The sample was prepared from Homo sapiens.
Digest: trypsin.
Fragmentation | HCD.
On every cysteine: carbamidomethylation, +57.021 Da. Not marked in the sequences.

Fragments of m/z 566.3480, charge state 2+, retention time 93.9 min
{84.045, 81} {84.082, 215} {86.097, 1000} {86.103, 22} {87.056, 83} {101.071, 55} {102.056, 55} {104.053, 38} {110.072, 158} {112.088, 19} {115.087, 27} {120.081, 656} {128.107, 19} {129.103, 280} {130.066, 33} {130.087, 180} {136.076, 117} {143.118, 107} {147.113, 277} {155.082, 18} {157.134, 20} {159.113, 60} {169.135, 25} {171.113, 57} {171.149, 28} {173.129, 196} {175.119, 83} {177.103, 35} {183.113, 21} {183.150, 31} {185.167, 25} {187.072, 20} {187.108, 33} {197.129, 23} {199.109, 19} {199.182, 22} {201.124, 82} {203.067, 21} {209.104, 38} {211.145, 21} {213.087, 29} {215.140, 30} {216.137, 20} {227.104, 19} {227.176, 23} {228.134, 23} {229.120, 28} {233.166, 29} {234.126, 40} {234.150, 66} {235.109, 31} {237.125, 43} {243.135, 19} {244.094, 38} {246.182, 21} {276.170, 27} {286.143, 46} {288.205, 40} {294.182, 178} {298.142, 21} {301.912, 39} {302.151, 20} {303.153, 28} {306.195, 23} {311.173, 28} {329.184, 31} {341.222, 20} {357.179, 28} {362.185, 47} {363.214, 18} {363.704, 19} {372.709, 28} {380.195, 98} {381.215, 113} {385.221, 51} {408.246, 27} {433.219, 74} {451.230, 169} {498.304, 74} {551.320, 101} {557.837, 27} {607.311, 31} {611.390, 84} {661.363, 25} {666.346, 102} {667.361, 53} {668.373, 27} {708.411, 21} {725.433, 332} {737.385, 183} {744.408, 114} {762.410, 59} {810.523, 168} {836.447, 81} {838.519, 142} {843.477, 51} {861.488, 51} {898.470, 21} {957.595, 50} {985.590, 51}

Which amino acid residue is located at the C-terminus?
Lysine, K.

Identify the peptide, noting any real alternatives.
RLDILNIFK
How sure: 99%

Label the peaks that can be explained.
imm K-NH3 = 84.082, imm L/I = 86.097, imm N = 87.056, imm R-NH3 = 112.088, imm F = 120.081, y1-H2O+ = 129.103, y1-NH3+ = 130.087, y1+ = 147.113, int IL-CO = 199.182, int LD-CO = 201.124, int IL = 227.176, int LN = 228.134, int LD = 229.120, y2-H2O+ = 276.170, y2+ = 294.182, b5++ = 306.195, int ILN = 341.222, b3+ = 385.221, b4+ = 498.304, p-NH3++ = 557.837, b5+ = 611.390, b6-NH3+ = 708.411, b6+ = 725.433, a7+ = 810.523, b7+ = 838.519, a8+ = 957.595, b8+ = 985.590
Probable co-eluting peptide: ELHAPLTVVADGLFSK (3+), giving b2+ = 243.135, b3+ = 380.195, y3+ = 381.215, b4+ = 451.230, y5+ = 551.320, y6+ = 666.346, y7+ = 737.385, b8+ = 861.488